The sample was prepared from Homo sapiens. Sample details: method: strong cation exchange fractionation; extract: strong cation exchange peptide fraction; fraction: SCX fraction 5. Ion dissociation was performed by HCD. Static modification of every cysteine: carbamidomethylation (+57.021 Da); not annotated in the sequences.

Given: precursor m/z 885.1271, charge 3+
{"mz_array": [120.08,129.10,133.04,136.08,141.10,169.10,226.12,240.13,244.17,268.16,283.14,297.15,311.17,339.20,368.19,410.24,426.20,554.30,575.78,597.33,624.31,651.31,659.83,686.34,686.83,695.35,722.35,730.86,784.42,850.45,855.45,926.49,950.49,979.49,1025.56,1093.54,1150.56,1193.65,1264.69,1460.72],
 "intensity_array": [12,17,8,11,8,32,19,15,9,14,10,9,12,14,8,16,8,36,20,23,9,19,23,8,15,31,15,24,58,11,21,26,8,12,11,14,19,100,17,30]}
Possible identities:
  RPSAAAPQAENGPAAAPAVAAPAATEAPK - 99%
Elemental formula: C114H185N35O38
Precursor mass error: -0.9 ppm
Matched intensity: 94%
Bonds covered: 14 of 28
From protein: Spliceosome associated factor 3, U4/U6 recycling protein (SART3, Q15020)
Protein's organism: Homo sapiens
Measured neutral mass: 2652.359 Da
Residues whose order the peaks leave open: R1-A6, P7-A9, P17-A18, P22-A27, P28-K29
Labelled peaks:
129.10  y1-18
141.10  int AP-28
169.10  int AP
226.12  int PQ
240.13  int AAP
244.17  y2
268.16  int PAV
297.15  int APQ
311.17  int AAAP
339.20  int APAV
368.19  int AAPQ
410.24  int PAVAA
426.20  int PQAE
554.30  b6
575.78  b12^2
597.33  y13^2
624.31  b13^2
651.31  b14-17^2
659.83  b14^2
686.34  b15-18^2
686.83  b15-17^2
695.35  b15^2
722.35  b16-17^2
730.86  b16^2
784.42  y8
850.45  b9
855.45  y9
926.49  y10
979.49  b10
1025.56  y11
1093.54  b11
1150.56  b12
1193.65  y13
1264.69  y14
1460.72  b16